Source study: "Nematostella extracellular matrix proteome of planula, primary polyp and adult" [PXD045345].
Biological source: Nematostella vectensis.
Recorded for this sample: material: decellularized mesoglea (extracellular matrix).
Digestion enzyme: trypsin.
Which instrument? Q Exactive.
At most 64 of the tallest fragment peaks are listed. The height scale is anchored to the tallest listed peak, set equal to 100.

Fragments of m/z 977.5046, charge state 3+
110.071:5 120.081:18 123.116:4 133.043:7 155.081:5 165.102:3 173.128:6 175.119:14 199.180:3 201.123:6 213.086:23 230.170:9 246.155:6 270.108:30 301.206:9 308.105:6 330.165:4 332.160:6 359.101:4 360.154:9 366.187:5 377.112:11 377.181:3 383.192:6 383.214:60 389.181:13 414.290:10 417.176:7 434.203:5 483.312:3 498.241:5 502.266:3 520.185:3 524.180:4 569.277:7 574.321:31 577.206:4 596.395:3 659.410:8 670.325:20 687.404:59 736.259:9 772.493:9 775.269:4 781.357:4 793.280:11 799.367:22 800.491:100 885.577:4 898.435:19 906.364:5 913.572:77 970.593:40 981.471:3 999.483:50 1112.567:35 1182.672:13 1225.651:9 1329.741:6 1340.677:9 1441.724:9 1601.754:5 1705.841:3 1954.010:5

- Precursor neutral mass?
  Taking the proton mass 1.00728 off the m/z and then multiplying by 3 gives 2929.492 Da.

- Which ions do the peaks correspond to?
  110.07 -> immonium H, 120.08 -> immonium F, 133.04 -> immonium C(cam), 155.08 -> internal-GP, 173.13 -> internal-TV-CO, 175.12 -> y1, 201.12 -> internal-TV, 213.09 -> internal-PD, 230.17 -> whole tag, 246.16 -> y2, 270.11 -> internal-GPD, 301.21 -> b1, 308.11 -> internal-FC[+57.0215], 330.17 -> internal-TDI, 359.10 -> internal-C[+57.0215]TD-H2O, 360.15 -> internal-PDF, 366.19 -> y3-NH3, 377.11 -> internal-C[+57.0215]TD, 383.19 -> internal-LGPD, 383.21 -> y3, 414.29 -> b2, 417.18 -> internal-GPDF, 498.24 -> y4, 520.19 -> internal-PDFC[+57.0215], 524.18 -> internal-DFC[+57.0215]T, 569.28 -> y5, 574.32 -> b3, 659.41 -> a4, 670.33 -> y6, 687.40 -> b4, 736.26 -> internal-PDFC[+57.0215]TD, 772.49 -> a5, 781.36 -> y7-H2O, 799.37 -> y7, 800.49 -> b5, 885.58 -> a6, 898.44 -> y8, 913.57 -> b6, 970.59 -> b7, 981.47 -> y9-H2O, 999.48 -> y9, 1112.57 -> y10, 1182.67 -> b9, 1225.65 -> y11, 1329.74 -> b10, 1340.68 -> y12, 1441.72 -> y13, 1601.75 -> y14, 1705.84 -> b13

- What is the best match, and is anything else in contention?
  [+229.1629]-ALC[+57.0215]LLLGPDFC[+57.0215]TDIITVETADHAR (secure, 99%)

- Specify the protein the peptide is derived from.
  Major vault protein (NEMVEDRAFT_v1g190506, A7SJL4), residues 518 to 541; the same sequence is also encoded elsewhere (other genes: 1).

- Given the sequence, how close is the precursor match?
  Calc. m/z 977.5033, error +1.3 ppm.